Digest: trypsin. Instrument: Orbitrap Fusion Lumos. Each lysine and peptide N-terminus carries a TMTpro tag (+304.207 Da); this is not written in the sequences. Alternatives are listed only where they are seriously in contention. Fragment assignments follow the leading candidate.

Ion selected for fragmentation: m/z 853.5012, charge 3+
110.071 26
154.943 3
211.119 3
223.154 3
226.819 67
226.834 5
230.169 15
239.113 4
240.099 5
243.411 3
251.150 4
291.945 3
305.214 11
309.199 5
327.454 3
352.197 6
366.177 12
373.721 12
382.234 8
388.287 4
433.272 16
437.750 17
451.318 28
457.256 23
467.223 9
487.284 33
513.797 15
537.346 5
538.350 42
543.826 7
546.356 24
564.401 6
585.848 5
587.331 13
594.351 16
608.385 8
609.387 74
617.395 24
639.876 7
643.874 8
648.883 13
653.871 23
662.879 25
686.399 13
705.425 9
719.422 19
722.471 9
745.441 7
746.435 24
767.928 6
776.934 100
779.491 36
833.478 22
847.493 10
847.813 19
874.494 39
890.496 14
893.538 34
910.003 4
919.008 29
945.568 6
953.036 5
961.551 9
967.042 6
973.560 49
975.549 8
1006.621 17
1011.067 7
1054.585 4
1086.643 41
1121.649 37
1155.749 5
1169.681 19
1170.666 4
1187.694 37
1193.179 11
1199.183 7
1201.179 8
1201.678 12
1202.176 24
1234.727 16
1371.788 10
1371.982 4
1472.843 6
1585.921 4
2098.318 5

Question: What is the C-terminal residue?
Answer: Lysine, i.e. K.

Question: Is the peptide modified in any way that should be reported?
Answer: No.

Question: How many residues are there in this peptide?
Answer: It contains 18 residues.

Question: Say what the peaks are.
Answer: y1 +K at 451.318; y2 +S at 538.350; y3 +A at 609.387; y4 +I at 722.471; y5 +G at 779.491; y6 +N at 893.538; y7 +L at 1006.621; y8 +D at 1121.649; y9 +L at 1234.727; y10 +H at 1371.788; y10++ at 686.399; y11 +T at 1472.843; y12 +L at 1585.921; b1 +Q at 433.272; b2 +L at 546.356; b3 +A at 617.395; b4 +E at 746.435; b5 +Q at 874.494; b6 +V at 973.560; b7 +L at 1086.643; b8 +T at 1187.694; b9++ +H at 662.879; b10++ +L at 719.422; b11++ +D at 776.934; b12++ +L at 833.478; b13++ +N at 890.496; b14++ +G at 919.008; b15++ +I at 975.549; b16++ +A at 1011.067; b17++ +S at 1054.585; b8-H2O at 1169.681; b8-NH3 at 1170.666; b9-H2O++ at 653.871; b11-H2O++ at 767.928; b14-H2O++ at 910.003; b15-NH3++ at 967.042; a6 at 945.568; prec-H2O+++ at 847.493; prec-NH3+++ at 847.813; int(TH-CO) at 211.119; int(HL-CO) at 223.154; int(TH) at 239.113; int(HL) at 251.150; int(LTH) at 352.197; int(HLD) at 366.177; int(THLD) at 467.223; imm H at 110.071; whole tag at 305.214

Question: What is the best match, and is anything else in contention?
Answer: QLAEQVLTHLDLNGIASK, probability 0.99